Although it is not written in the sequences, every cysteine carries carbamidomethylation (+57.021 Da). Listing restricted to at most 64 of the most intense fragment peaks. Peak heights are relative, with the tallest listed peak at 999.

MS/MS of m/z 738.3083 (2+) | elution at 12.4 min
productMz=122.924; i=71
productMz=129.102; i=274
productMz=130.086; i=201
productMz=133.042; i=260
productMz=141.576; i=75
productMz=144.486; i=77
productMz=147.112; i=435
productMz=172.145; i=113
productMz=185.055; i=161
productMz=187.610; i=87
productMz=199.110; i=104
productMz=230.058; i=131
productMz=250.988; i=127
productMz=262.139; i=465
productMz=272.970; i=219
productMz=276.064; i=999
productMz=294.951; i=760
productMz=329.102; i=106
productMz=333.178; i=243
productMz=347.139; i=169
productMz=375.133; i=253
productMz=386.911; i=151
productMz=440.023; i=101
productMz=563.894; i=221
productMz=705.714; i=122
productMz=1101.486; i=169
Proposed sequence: CDVSDNHSEVADK [90%]
Elemental formula: C57H90N18O26S | Share of listed intensity explained: 57% | Backbone bonds with an ion: 5 of 12 | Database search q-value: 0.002 | Neutral mass: 1474.602 Da | Residues whose order the peaks leave open: C1-D2, S4-V10
Assigned peaks: y1 = 147.112 | y2 = 262.139 | y3 = 333.178 | y10 = 1101.486 | b2 = 276.064 | b3 = 375.133 | y1-H2O = 129.102 | y1-NH3 = 130.086 | a1 = 133.042 | a3 = 347.139

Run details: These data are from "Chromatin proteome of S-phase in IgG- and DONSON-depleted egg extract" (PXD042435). Sample from Xenopus laevis. Sample conditions: material: egg extract replicating chromatin; fraction: band 07. Protease: trypsin. Run on Orbitrap Fusion Lumos.